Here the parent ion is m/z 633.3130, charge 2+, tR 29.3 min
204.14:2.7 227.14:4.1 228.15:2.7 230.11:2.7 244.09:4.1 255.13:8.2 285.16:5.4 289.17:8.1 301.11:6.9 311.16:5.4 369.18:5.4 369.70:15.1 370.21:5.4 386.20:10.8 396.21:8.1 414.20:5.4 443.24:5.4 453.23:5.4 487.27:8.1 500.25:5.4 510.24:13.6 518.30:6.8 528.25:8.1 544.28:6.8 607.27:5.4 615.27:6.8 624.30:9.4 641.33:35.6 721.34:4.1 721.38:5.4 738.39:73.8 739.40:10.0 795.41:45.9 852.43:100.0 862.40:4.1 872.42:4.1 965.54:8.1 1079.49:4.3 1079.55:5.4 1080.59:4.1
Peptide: GEGGLGGPPGPTGGR 0.99
Mods: none | Chemical formula: C52H84N18O19 | Calculated monoisotopic mass: 1264.6160 Da | Bond coverage: 10 of 14 | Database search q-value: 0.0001 | Measured neutral mass: 1264.611 Da | Residues the ladder does not order: G1-E2, P11-T12, G13-R15
What each peak is: y(3) 289.17; y(5) 487.27; y(6) 544.28; y(7) 641.33; y(8) 738.39; y(8)++ 369.70; y(9) 795.41; y(10) 852.43; y(11) 965.54; y(13) 1079.55; b(3) 244.09; b(4) 301.11; b(5) 414.20; b(7) 528.25; b(7)-H2O 510.24; a(7) 500.25; prec-H2O++ 624.30; internal GGLG 285.16

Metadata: The sample was prepared from Oncorhynchus mykiss. Protein cleavage by trypsin. The instrument was TripleTOF 5600.